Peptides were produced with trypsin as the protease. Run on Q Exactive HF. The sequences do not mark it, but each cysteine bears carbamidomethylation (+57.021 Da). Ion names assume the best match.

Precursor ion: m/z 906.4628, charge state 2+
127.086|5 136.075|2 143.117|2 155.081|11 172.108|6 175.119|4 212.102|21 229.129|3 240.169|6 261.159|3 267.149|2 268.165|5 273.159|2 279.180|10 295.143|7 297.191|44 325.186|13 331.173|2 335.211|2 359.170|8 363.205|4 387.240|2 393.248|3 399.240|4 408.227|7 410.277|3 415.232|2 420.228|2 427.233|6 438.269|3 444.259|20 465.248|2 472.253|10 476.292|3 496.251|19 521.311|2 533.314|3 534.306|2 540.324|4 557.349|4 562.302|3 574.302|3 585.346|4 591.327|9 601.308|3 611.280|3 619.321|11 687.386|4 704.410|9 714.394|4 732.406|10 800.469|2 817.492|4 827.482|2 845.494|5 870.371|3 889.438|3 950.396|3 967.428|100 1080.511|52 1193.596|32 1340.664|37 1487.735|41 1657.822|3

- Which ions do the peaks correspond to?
  175.119 -> y1; 496.251 -> y4; 611.280 -> y5; 870.371 -> y7; 967.428 -> y8; 1080.511 -> y9; 1193.596 -> y10; 1340.664 -> y11; 1487.735 -> y12; 155.081 -> b2; 212.102 -> b3; 325.186 -> b4; 472.253 -> b5; 619.321 -> b6; 732.406 -> b7; 845.494 -> b8; 229.129 -> y2-NH3; 950.396 -> y8-NH3; 601.308 -> b6-H2O; 714.394 -> b7-H2O; 827.482 -> b8-H2O; 127.086 -> a2; 297.191 -> a4; 444.259 -> a5; 591.327 -> a6; 704.410 -> a7; 817.492 -> a8; 261.159 -> int. IF; 267.149 -> int. FF-CO; 268.165 -> int. PGI; 295.143 -> int. FF; 408.227 -> int. IFF; 415.232 -> int. PGIF; 465.248 -> int. GIFF; 521.311 -> int. IFFI; 562.302 -> int. PGIFF; 136.075 -> imm. Y

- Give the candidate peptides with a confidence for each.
  GPGIFFILPCVDSYAR [confident]

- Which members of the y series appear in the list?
  y1, y4, y5, y7, y8, y9, y10, y11 and y12.

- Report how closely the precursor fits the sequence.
  m/z calculated: 906.4611. Resulting error: +1.9 ppm.

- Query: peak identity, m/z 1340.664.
  The ion y11 accounts for m/z 1340.664: the last 11 residues (FILPCVDSYAR), charge 1+.